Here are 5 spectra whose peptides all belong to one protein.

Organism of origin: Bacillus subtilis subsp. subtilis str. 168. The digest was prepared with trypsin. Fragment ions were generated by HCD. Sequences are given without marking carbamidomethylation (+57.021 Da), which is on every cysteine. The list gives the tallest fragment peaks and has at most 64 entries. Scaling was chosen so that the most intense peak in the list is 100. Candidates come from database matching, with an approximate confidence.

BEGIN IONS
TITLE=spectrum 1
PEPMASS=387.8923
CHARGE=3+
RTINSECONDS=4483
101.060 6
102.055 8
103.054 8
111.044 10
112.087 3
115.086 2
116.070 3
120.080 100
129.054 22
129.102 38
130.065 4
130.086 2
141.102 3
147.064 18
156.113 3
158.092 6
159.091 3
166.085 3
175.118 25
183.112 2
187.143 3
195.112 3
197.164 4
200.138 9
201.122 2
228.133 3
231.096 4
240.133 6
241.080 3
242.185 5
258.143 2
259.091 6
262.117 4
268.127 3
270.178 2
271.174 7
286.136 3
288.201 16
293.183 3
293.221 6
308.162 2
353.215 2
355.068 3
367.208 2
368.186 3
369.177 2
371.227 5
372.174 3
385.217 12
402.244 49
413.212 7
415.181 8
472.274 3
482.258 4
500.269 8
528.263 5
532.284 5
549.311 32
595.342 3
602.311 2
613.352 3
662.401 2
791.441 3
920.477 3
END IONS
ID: LKEELFNLR
How sure: confident
Ions assigned:
102.06	immonium E
112.09	immonium R-NH3
120.08	immonium F
158.09	y1-NH3
175.12	y1
200.14	internal NL-CO
228.13	internal NL
231.10	internal EE-CO
240.13	internal KE-H2O
241.08	internal EE-H2O
242.19	b2
258.14	internal KE
259.09	internal EE
262.12	internal FN
271.17	y2-NH3
288.20	y2
353.22	b3-H2O
371.23	b3
372.17	internal EEL
385.22	y3-NH3
402.24	y3
472.27	a4
482.26	b4-H2O
500.27	b4
532.28	y4-NH3
549.31	y4
595.34	b5-H2O
613.35	b5
662.40	y5
791.44	y6
920.48	y7

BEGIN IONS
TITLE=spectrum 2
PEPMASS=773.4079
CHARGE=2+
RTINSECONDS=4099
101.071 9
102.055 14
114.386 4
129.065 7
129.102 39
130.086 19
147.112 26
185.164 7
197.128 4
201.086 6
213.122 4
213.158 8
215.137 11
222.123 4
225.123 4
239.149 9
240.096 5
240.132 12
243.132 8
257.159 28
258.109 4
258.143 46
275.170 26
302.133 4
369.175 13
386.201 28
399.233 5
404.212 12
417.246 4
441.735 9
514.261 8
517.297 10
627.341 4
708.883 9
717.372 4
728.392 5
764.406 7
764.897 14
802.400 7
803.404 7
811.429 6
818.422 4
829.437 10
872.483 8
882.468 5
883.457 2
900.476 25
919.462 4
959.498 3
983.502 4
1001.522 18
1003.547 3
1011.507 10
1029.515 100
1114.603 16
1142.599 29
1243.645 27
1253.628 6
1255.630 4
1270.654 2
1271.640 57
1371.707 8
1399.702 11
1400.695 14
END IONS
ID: EIRDLTTAEIEQK
How sure: confident
Ions assigned:
101.07	immonium Q
102.06	a1
129.10	y1-H2O
130.09	y1-NH3
147.11	y1
201.09	internal AE
215.14	a2
225.12	b2-H2O
240.10	internal EQ-H2O
243.13	b2
257.16	y2-H2O
258.11	internal EQ
258.14	y2-NH3
275.17	y2
302.13	internal TAE
386.20	y3-H2O
399.23	b3
404.21	y3
441.74	b8-H2O²⁺
514.26	b4
517.30	y4
627.34	b5
708.88	y12²⁺
717.37	y6
728.39	b6
764.41	precursor-H2O²⁺
764.90	precursor-NH3²⁺
811.43	b7-H2O
818.42	y7
829.44	b7
872.48	a8
882.47	b8-H2O
883.46	b8-NH3
900.48	b8
919.46	y8
1001.52	a9
1011.51	b9-H2O
1029.52	b9
1114.60	a10
1142.60	b10
1243.65	a11
1253.63	b11-H2O
1271.64	b11
1371.71	a12
1399.70	b12
1400.70	b12 isotope

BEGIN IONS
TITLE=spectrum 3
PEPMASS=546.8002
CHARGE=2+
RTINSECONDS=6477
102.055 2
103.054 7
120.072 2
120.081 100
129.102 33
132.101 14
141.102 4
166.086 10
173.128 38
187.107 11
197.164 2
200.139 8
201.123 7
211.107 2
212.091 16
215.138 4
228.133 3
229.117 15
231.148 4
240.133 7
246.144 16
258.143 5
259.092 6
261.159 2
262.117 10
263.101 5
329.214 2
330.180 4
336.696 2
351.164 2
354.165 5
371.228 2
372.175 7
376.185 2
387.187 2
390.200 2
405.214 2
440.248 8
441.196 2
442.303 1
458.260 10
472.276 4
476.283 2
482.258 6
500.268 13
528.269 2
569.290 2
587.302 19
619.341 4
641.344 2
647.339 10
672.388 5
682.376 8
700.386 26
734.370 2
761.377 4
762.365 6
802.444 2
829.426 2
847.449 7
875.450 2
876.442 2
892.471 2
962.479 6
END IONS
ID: SLKEELFNL
How sure: confident
Ions assigned:
102.06	immonium E
120.08	immonium F
132.10	y1
173.13	a2
201.12	b2
228.13	y2-H2O
229.12	y2-NH3
240.13	internal KE-H2O
246.14	y2
258.14	internal KE
259.09	internal EE
261.16	internal LF
262.12	internal FN
329.21	b3
354.17	internal EEL-H2O
371.23	internal LKE
372.18	internal EEL
376.19	y3-NH3
387.19	internal KEE
390.20	internal ELF
440.25	b4-H2O
458.26	b4
500.27	internal LKEE
569.29	b5-H2O
587.30	b5
672.39	a6
682.38	b6-H2O
700.39	b6
847.45	b7
875.45	y7-NH3
892.47	y7

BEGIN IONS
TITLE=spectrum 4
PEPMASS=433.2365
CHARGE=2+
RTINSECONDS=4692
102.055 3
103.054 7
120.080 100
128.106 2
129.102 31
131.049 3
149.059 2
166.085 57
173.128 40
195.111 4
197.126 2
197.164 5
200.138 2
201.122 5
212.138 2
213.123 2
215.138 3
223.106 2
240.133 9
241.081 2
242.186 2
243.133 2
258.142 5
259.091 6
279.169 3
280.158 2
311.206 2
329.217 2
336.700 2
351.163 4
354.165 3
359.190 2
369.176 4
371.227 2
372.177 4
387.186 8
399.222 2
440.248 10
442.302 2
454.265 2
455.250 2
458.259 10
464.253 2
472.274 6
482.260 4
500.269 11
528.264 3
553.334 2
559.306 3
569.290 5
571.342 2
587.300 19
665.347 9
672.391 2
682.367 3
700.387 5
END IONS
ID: SLKEELF
How sure: probable
Ions assigned:
102.06	immonium E
120.08	immonium F
166.09	y1
173.13	a2
201.12	b2
215.14	internal EL-CO
240.13	internal KE-H2O
241.08	internal EE-H2O
242.19	internal LK
243.13	internal EL
258.14	internal KE
259.09	internal EE
279.17	y2
311.21	b3-H2O
329.22	b3
354.17	internal EEL-H2O
369.18	internal KEE-H2O
371.23	internal LKE
372.18	internal EEL
387.19	internal KEE
440.25	b4-H2O
458.26	b4
500.27	internal LKEE
559.31	a5
569.29	b5-H2O
587.30	b5
665.35	y5
672.39	a6
682.37	b6-H2O
700.39	b6

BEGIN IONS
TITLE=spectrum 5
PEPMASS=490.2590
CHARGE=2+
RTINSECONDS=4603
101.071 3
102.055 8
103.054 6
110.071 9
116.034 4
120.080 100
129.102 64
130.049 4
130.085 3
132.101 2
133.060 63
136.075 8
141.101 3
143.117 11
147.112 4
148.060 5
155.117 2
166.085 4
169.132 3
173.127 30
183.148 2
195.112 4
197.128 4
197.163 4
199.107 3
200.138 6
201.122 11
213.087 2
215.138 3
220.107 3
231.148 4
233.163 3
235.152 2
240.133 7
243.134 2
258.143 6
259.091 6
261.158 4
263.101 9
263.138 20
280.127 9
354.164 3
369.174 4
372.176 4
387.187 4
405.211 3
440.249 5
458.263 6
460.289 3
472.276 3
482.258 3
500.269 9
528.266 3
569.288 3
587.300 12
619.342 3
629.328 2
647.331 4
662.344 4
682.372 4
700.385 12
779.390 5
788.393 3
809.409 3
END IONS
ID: SLKEELFN
How sure: confident
Ions assigned:
102.06	immonium E
116.03	y1-NH3
120.08	immonium F
133.06	y1
173.13	a2
201.12	b2
215.14	internal EL-CO
233.16	internal LF-CO
240.13	internal KE-H2O
243.13	internal EL
258.14	internal KE
259.09	internal EE
261.16	internal LF
263.10	y2-NH3
280.13	y2
354.16	internal EEL-H2O
369.17	internal KEE-H2O
372.18	internal EEL
387.19	internal KEE
440.25	b4-H2O
458.26	b4
500.27	internal LKEE
569.29	b5-H2O
587.30	b5
682.37	b6-H2O
700.39	b6
779.39	y6

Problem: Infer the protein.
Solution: Large ribosomal subunit protein uL29 (rpmC, P12873).

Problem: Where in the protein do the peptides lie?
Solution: EIRDLTTAEIEQK (5-17), SLKEELF (20-26), SLKEELFN (20-27), SLKEELFNL (20-28), LKEELFNLR (21-29).

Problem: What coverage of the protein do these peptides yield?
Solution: The peptides include 23 of the 66 residues of the protein (35%).